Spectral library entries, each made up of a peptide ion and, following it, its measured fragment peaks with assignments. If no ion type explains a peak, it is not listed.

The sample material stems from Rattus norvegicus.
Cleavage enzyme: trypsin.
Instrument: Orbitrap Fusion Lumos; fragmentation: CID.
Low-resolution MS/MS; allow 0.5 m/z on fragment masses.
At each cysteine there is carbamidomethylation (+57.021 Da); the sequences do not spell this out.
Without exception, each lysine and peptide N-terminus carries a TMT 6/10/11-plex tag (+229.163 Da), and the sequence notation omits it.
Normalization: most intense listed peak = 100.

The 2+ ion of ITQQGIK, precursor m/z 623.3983
315.26	11	a1
343.20	23	b1
376.22	42	y1
444.25	10	b2
546.40	24	y3
572.38	12	b3
614.73	100	precursor-H2O(2+)
674.49	22	y4
700.41	13	b4
757.38	15	b5
802.51	13	y5
870.47	28	b6
903.59	67	y6
How sure: very strong

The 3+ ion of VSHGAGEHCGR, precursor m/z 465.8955
341.19	15	b5(2+)
369.77	11	b6(2+)
434.18	19	b7(2+)
459.92	100	precursor-H2O(3+)
529.15	14	y4
553.30	12	b3
715.27	28	y6
How sure: very strong